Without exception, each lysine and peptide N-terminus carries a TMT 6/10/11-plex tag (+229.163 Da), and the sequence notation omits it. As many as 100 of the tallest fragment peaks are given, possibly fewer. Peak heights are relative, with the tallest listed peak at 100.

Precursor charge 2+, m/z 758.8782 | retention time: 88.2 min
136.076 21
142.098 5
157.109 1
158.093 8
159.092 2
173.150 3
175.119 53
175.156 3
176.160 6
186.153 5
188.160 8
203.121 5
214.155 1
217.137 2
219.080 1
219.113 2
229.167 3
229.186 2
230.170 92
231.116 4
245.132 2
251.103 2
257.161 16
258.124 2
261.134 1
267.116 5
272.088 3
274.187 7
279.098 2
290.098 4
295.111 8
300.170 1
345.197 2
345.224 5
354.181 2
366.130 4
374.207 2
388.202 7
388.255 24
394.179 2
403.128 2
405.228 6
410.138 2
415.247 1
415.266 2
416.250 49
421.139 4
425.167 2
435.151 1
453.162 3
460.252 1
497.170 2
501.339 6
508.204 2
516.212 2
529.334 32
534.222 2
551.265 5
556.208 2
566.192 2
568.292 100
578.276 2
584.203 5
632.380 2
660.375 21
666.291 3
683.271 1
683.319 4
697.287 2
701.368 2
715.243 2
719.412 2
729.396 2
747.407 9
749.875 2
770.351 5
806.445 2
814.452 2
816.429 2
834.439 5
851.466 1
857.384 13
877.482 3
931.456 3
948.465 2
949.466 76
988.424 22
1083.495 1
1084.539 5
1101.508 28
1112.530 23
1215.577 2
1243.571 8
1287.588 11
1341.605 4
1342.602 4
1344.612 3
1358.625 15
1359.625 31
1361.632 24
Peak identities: 175.119 y1, 274.187 y2, 405.228 y3, 568.292 y4, 683.319 y5, 770.351 y6, 857.384 y7, 988.424 y8, 1101.508 y9, 416.250 b1, 529.334 b2, 660.375 b3, 747.407 b4, 834.439 b5, 949.466 b6, 1112.530 b7, 1243.571 b8, 157.109 y1-18, 158.093 y1-17, 257.161 y2-17, 388.202 y3-17, 666.291 y5-17, 1083.495 y9-18, 729.396 b4-18, 816.429 b5-18, 931.456 b6-18, 388.255 a1, 501.339 a2, 632.380 a3, 719.412 a4, 806.445 a5, 1084.539 a7, 1215.577 a8, 749.875 parent-18^2, 203.121 internal-MV-28, 217.137 internal-LM-28, 219.080 internal-MS, 231.116 internal-MV, 245.132 internal-LM, 251.103 internal-DY-28, 267.116 internal-YM-28, 272.088 internal-SSD-18, 279.098 internal-DY, 290.098 internal-SSD, 295.111 internal-YM, 366.130 internal-SDY, 394.179 internal-YMV, 410.138 internal-DYM, 421.139 internal-MSSD, 453.162 internal-SSDY, 497.170 internal-SDYM, 136.076 imm Y, 159.092 imm W, 230.170 cleaved tag
ID: WLMSSDYMVR
Assignment confidence: 0.99
Alternative assignments: none in contention
Elemental formula: C65[13C]4H106N15[15N]O18S2; Calculated mass: 1515.7417 Da; Precursor error: +0.1 ppm; Species: Drosophila melanogaster; Stretches of unproven order: none

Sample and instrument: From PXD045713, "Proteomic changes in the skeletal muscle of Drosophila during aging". Sampled organism(s): Drosophila melanogaster. Thoraces (50 per sample) homogenised in 8 M urea, LysC/trypsin digestion, TMT 10-plex labelling, pooled, basic pH reverse-phase fractionation, acidic pH C18 nanoLC-MS/MS on Orbitrap Fusion, data-dependent HCD. Recorded for this sample: run type: fraction series; strain: w1118; material: thorax (skeletal muscle), male; mixed conditions: age 1 week and 8 weeks; fraction: 14. Proteins were cut into peptides with trypsin. Fragmentation: HCD; instrument: Orbitrap Fusion.